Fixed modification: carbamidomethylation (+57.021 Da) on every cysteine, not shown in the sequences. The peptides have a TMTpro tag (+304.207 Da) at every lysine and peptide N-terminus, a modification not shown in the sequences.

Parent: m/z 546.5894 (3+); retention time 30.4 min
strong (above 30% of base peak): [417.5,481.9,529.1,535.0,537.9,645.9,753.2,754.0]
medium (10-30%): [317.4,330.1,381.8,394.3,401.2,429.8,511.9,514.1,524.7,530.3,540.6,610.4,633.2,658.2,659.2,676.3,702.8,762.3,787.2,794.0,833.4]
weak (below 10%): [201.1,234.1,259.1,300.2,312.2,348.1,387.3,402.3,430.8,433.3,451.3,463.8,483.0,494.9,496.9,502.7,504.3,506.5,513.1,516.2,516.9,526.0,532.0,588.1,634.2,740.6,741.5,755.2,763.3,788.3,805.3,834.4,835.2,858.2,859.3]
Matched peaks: 234.1 y2 | 330.1 y3-H2O | 348.1 y3 | 401.2 y4-H2O | 433.3 b1 | 481.9 b6++ | 504.3 b2 | 540.6 precursor-H2O+++ | 610.4 b8++ | 633.2 b3 | 634.2 b3 13C | 645.9 b9++ | 676.3 y6 | 702.8 b10++ | 753.2 b11++ | 762.3 b4 | 763.3 b4 13C | 805.3 y7 | 833.4 b5 | 834.4 b5 13C
Likeliest peptide: QAEEAEEQANTN
Match confidence: 99%
Next best: n/a
Modified residues: only the fixed ones; Calculated monoisotopic mass: 1636.7501 Da; Precursor mass error: -2.3 ppm; Matched intensity: 37%; Neutral mass: 1636.746 Da; Peptide ends: one end was not made by the enzyme; Stretches of unproven order: E7-Q8

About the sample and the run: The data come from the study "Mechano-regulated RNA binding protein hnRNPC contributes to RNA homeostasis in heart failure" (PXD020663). The sample under study is from Homo sapiens. Peptides were generated by digestion with trypsin. Spectra were recorded on Orbitrap Fusion Lumos using CID fragmentation. Expect fragment mass errors of up to 0.5 m/z.